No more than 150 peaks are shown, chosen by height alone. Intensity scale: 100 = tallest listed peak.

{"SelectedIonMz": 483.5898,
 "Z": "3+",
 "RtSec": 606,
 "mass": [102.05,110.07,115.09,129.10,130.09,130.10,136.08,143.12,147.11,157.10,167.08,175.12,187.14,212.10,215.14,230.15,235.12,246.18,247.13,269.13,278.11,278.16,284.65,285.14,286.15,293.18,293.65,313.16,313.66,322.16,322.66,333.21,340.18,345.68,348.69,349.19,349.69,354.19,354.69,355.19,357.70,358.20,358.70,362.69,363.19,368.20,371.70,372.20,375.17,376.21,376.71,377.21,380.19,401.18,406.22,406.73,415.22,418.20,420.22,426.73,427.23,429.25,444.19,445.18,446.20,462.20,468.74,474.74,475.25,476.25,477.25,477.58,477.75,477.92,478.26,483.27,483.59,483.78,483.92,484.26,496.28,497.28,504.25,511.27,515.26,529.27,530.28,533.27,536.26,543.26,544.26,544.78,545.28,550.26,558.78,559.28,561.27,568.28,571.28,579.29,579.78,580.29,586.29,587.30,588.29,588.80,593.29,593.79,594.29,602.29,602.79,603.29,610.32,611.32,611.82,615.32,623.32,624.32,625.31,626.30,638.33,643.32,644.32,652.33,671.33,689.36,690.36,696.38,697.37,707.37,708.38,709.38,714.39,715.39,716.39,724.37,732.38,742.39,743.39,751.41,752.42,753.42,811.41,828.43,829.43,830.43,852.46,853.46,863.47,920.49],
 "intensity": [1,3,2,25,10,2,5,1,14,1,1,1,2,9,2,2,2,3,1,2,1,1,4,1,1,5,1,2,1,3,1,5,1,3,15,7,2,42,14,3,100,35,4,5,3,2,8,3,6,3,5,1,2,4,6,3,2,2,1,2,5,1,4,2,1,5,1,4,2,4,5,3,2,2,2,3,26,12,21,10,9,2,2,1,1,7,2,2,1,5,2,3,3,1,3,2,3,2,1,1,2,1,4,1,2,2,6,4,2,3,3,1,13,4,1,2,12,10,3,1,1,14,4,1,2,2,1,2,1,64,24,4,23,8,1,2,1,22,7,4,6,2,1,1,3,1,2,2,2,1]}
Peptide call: ERDKGGVPNYSVK (confidence 99%)
PTMs: none
Formula: C62H101N19O21
Theoretical neutral mass: 1447.7419 Da
Precursor mass error: +3.9 ppm
Bonds covered: 11 of 12
Protein's organism: Methanococcus maripaludis
Order not shown by the fragments: E1-R2
Fragment assignments:
102.05 → a1
129.10 → y1-H2O
130.09 → y1-NH3
130.10 → y1-H2O isotope
136.08 → Y immonium
147.11 → y1
157.10 → internal-GV
212.10 → internal-PN
246.18 → y2
269.13 → b2-NH3
278.11 → internal-NY
284.65 → b5-H2O++
285.14 → b5-H2O++ isotope
286.15 → b2
293.65 → b5++
313.16 → b6-H2O++
313.66 → b6-H2O++ isotope
322.16 → b6++
322.66 → b6++ isotope
333.21 → y3
345.68 → y6-NH3++
354.19 → y6++
354.69 → y6++ isotope
355.19 → y6++ 2nd isotope
362.69 → b7-H2O++
363.19 → b7-H2O++ isotope
368.20 → internal-GVPN
371.70 → b7++
372.20 → b7++ isotope
375.17 → internal-PNY
401.18 → b3
420.22 → b8++
462.20 → internal-PNYS
468.74 → b9-NH3++
477.25 → b9++
477.75 → b9++ isotope
483.59 → parent+++
483.92 → parent+++ isotope
484.26 → parent+++ 2nd isotope
496.28 → y4
497.28 → y4 isotope
511.27 → b4-H2O
529.27 → b4
530.28 → b4 isotope
550.26 → b10-NH3++
558.78 → b10++
559.28 → b10++ isotope
568.28 → b5-H2O
586.29 → b5
587.30 → b5 isotope
593.29 → y5-NH3
594.29 → y5-NH3 isotope
602.29 → b11++
602.79 → b11++ isotope
603.29 → b11++ 2nd isotope
610.32 → y5
611.32 → y5 isotope
615.32 → a6
625.31 → b6-H2O
626.30 → b6-NH3
643.32 → b6
644.32 → b6 isotope
689.36 → y6-H2O
690.36 → y6-H2O isotope
707.37 → y6
708.38 → y6 isotope
709.38 → y6 2nd isotope
714.39 → a7
715.39 → a7 isotope
716.39 → a7 2nd isotope
724.37 → b7-H2O
742.39 → b7
743.39 → b7 isotope
863.47 → y8
920.49 → y9
Likely also present: LTKFETAR [z=2] - y1 175.12, b2 215.14, y4 476.25, y5 623.32, y6 751.41, y7 852.46

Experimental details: Species in the dataset: Nitratidesulfovibrio vulgaris str. Hildenborough and Methanococcus maripaludis S2. Conditions of this sample: treatment: monoculture; material: whole cells; medium: CCMA medium, anaerobic, 37 °C; time: stationary phase. The enzyme used for digestion was trypsin. Instrument and fragmentation method: Orbitrap Exploris 480, HCD.